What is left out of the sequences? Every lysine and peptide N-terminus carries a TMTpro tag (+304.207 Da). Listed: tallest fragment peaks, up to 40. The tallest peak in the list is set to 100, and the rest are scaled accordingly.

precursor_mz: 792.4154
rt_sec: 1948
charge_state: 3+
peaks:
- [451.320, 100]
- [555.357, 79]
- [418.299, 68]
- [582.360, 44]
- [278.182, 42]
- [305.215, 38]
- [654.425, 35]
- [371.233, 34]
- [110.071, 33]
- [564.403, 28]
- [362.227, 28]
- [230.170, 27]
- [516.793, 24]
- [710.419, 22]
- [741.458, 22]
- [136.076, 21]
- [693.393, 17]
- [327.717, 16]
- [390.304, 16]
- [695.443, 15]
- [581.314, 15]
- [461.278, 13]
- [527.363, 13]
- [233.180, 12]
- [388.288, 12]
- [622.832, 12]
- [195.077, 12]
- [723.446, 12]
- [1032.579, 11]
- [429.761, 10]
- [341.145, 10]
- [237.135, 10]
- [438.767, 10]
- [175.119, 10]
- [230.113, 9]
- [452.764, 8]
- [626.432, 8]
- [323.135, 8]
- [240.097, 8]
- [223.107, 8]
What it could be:
* IHVSYQETQQM[Oxidation]QMK | confident, 99%
Modified residues: oxidation on M11
Molecular formula: C90[13C]14H169N23[15N]4O31S2
Calculated monoisotopic mass: 2374.2270 Da
Precursor mass error: -1.1 ppm
Bond coverage: 10 of 13
From protein: Kinectin (KTN1, Q86UP2)
Protein's organism: Homo sapiens
Order not shown by the fragments: T8-M11
Peaks accounted for:
mz,ion
451.320,y1+
555.357,b2+
418.299,b1+
582.360,y2+
278.182,b2++
305.215,intact tag
654.425,b3+
371.233,b4++
110.071,imm. H
362.227,b4-H2O++
516.793,b6++
710.419,y3+
741.458,b4+
136.076,imm. Y
693.393,y3-NH3+
327.717,b3++
390.304,a1+
581.314,b7++
527.363,a2+
622.832,b8-H2O++
723.446,b4-H2O+
1032.579,b6+
237.135,int(HV)
230.113,int(TQ)
452.764,b5++
626.432,a3+

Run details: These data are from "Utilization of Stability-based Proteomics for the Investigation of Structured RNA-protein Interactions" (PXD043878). The origin of the sample is Homo sapiens. The sample: strain: LNCaP; material: nuclear lysate. The digest was prepared with trypsin. Spectra from Orbitrap Exploris 480, fragmentation method HCD.